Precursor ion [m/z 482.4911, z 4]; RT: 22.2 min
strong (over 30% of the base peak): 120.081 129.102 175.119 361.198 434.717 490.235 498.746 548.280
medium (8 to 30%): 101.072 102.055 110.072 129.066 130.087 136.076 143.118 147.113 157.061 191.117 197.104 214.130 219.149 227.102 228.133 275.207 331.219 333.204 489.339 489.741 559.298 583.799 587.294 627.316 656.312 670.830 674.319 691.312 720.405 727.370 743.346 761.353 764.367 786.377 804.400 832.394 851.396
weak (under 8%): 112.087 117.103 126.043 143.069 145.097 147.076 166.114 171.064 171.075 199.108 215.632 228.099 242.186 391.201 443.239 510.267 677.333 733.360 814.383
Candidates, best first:
1. GRFPESSAVQSSSFERR: 99%
Modified residues: none | Calculated monoisotopic mass: 1925.9344 Da | Mass error: +0.5 ppm | Share of listed intensity explained: 66% | Protein: SAFB-like transcription modulator (SLTM, Q9NWH9) | Position in protein: 777-793 | Organism: Homo sapiens | Precursor neutral mass: 1925.935 Da | Order taken from the database: G1-R2, P4-E5, S12-E15
Identified fragments: 175.119 = y1; 331.219 = y2; 166.114 = y2^2; 391.201 = y6^2; 434.717 = y7^2; 498.746 = y8^2; 548.280 = y9^2; 583.799 = y10^2; 627.316 = y11^2; 670.830 = y12^2; 214.130 = b2; 361.198 = b3; 587.294 = b5; 674.319 = b6; 761.353 = b7; 832.394 = b8; 443.239 = y3-NH3; 677.333 = y5-NH3; 764.367 = y6-NH3; 851.396 = y7-NH3; 489.741 = y8-H2O^2; 490.235 = y8-NH3^2; 197.104 = b2-NH3; 656.312 = b6-H2O; 743.346 = b7-H2O; 814.383 = b8-H2O; 333.204 = a3; 559.298 = a5; 733.360 = a7; 804.400 = a8; 199.108 = int(PE-CO); 227.102 = int(PE); 228.133 = int(VQ); 101.072 = imm(Q); 102.055 = imm(E); 112.087 = imm(R-NH3); 120.081 = imm(F)

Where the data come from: The sample comes from Homo sapiens. Sample conditions: material: peripheral blood mononuclear cells; treatment: inflammatory stimulation plus dexamethasone; extract: nuclear proteins; method: Q Exactive LC-MS/MS. Enzymatic digestion was performed using trypsin. The experiment used HCD for fragmentation.